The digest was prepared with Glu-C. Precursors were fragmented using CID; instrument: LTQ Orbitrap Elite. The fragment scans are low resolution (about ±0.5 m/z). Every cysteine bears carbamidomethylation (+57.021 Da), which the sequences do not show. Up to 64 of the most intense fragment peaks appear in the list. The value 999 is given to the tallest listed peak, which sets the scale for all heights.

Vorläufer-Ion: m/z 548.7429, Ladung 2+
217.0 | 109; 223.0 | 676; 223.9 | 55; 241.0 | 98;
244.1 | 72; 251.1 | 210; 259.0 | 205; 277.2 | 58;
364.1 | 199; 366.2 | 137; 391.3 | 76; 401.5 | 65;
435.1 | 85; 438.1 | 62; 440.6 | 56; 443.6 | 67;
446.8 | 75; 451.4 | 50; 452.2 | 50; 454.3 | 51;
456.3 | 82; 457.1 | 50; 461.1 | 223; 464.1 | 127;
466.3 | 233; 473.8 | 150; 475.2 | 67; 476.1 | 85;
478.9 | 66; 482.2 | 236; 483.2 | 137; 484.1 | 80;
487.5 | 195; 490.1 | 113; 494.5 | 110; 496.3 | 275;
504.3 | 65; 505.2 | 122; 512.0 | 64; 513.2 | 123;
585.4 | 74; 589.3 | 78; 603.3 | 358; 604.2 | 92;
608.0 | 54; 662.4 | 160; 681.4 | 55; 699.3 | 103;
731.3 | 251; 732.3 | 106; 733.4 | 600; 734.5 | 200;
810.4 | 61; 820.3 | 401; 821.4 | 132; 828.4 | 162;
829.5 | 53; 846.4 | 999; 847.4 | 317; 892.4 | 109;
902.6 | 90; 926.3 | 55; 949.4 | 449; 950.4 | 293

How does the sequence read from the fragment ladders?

Precursor record: m/z 548.7429 | charge 2+ | neutral mass 1095.471 Da.

For the y series, read from the C-terminus and start from water plus a proton (19.018):
y ion 364.1: +345.1 = a gap, not read here
y ion 435.1: +71.0 = A
y ion 603.3: +168.2 = maybe A + P; order not shown
y ion 731.3: +128.0 = K/Q
y ion 846.4: +115.1 = D
Step from the final y ion to the whole peptide (MH+): 250.1 = maybe H + L/I, or S + Y; order not shown

Reading from the N-terminal end, the b series starts at a proton (1.007):
b2 251.1: +250.1 = maybe H + L/I, or S + Y; order not shown
b ion 662.4: +411.3 = a gap, not read here
b ion 733.4: +71.0 = A
b ion 820.3: +86.9 = S
b ion 949.4: +129.1 = E
Remainder from the last b ion to MH+ minus water: 129.1 = E

Reading, N- to C-terminus: <gap 250.1>D(K/Q)<gap 168.2>ASEE (unresolved stretches are given as masses).

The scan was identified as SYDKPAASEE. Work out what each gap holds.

250.1: SY, 250.095 by calculation
168.2: PA, 168.090 by calculation
The peptide's calculated mass is 1095.472 Da.

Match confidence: very strong
Peak labels: a2 = 223.0, b2 = 251.1, y3 = 364.1, b3 or y7^2+ = 366.2, y4 = 435.1, a4 or b9-H2O^2+ = 466.3, b4-H2O = 476.1, y9^2+ = 505.2, y6-H2O = 585.4, y6 = 603.3, y6 isotope = 604.2, b6 = 662.4, y7 = 731.3, y7 isotope = 732.3, b7 = 733.4, b7 isotope = 734.5, b8 = 820.3, b8 isotope = 821.4, y8-H2O = 828.4, y8-H2O isotope = 829.5, y8 = 846.4, y8 isotope = 847.4, b9 = 949.4, b9 isotope = 950.4